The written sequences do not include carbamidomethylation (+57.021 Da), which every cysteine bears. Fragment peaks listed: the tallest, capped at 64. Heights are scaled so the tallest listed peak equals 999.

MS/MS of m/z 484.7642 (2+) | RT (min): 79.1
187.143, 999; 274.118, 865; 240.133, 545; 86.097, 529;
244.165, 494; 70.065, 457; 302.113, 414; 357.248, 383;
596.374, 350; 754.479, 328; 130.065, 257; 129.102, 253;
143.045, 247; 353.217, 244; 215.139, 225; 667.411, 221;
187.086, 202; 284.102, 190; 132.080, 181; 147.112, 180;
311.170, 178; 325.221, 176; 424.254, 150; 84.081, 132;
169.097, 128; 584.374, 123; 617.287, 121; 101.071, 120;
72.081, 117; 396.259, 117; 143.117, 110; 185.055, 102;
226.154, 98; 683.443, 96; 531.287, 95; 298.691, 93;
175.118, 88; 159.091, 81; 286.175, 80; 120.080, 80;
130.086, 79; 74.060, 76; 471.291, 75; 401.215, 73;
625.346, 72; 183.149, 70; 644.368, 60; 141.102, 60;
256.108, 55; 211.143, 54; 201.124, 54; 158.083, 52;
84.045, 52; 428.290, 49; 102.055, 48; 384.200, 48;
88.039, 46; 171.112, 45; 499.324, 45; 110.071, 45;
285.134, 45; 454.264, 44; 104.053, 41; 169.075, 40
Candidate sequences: {"DWAPAALPK": "99%"}
Mods: none | Theoretical neutral mass: 967.5127 Da | Error: +1.2 ppm | Bonds covered: 7 of 8 | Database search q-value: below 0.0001 | Source protein: NDUFB8 (MEDL_59024, A0A8S3USR0) | Taxon: Mytilus edulis | Neutral mass: 967.514 Da
Peak annotations: 274.118 -> a2+, 240.133 -> internal-APA, 86.097 -> Imm-L/I, 244.165 -> y2+, 70.065 -> Imm-P, 302.113 -> b2+, 357.248 -> y3+, 596.374 -> y6+, 129.102 -> y1-H2O+, 353.217 -> internal-PAAL, 667.411 -> y7+, 284.102 -> b2-H2O+, 147.112 -> y1+, 311.170 -> internal-APAA, 84.081 -> Imm-K-NH3, 169.097 -> internal-AP, 226.154 -> y2-H2O+, 298.691 -> y6++, 159.091 -> Imm-W, 130.086 -> y1-NH3+, 183.149 -> internal-LP-CO, 141.102 -> internal-AP-CO, 211.143 -> internal-LP, 428.290 -> y4+, 88.039 -> a1+, 499.324 -> y5+

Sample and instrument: Source organism: Mytilus edulis. Experimental condition: material: digestive gland mitochondria; extract: phosphoprotein enrichment; treatment: normoxic control. Protease used: trypsin. The instrument in this experiment was Q Exactive.